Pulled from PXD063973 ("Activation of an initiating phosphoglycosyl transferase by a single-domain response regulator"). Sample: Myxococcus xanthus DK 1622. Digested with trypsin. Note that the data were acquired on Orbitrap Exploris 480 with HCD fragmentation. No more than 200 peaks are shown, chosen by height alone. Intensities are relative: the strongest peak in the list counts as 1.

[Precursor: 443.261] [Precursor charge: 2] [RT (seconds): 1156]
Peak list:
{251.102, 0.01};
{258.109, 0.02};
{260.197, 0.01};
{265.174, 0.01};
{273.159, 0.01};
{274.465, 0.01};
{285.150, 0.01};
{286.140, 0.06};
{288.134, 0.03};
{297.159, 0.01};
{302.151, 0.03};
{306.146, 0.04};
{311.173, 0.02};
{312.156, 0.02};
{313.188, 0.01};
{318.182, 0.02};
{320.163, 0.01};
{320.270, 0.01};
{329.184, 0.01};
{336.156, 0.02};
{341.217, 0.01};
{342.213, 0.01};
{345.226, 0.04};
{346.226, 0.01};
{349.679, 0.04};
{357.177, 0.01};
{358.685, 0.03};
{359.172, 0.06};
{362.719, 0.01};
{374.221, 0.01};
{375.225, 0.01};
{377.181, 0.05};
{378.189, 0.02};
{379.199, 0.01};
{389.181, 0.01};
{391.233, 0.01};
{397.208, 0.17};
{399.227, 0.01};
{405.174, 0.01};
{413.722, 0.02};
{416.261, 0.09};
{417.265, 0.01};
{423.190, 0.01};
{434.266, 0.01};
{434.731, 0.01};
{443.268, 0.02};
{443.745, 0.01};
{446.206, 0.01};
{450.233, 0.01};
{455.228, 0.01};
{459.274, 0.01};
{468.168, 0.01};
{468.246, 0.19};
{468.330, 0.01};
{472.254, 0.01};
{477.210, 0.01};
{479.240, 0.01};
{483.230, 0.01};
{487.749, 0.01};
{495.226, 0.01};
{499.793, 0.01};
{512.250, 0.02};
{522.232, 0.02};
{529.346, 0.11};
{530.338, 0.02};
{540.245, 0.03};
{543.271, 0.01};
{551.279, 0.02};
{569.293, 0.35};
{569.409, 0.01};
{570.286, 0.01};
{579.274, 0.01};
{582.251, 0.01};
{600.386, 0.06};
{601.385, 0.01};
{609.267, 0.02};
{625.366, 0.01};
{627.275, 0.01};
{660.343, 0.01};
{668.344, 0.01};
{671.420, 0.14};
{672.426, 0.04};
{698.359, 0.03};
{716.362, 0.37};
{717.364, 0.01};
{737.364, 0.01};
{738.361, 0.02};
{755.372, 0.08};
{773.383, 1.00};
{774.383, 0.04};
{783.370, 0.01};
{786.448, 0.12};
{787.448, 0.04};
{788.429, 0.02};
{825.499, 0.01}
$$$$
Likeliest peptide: VDAALAGIR
Probability correct: 99%
Modified residues: none; Molecular formula: C38H68N12O12; Theoretical neutral mass: 884.5080 Da; Matched intensity: 19%; Bonds covered: 6 of 8; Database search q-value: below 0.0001; From protein: Peptidase, M16 (Pitrilysin) family (MXAN_1141, Q1DD72); Taxon: Myxococcus xanthus; Neutral mass: 884.507 Da; Order taken from the database: G7-R9
Annotation: y7 = 671.420; y8 = 786.448; y5 = 529.346; y4 = 416.261; y6 = 600.386; b3 = 286.140; y7 M+1 = 672.426; y8 M+1 = 787.448; y3 = 345.226; y6 M+1 = 601.385; b4 = 357.177; y4 M+1 = 417.265; y5^2 = 265.174; y3 M+1 = 346.226; a4 = 329.184
Another precursor seems to contribute: LGFTAYSK, charge 2, m/z 443.74; its peaks: b3 = 318.182; y3 = 397.208; y4 = 468.246; y5 = 569.293; y6 = 716.362; y7 = 773.383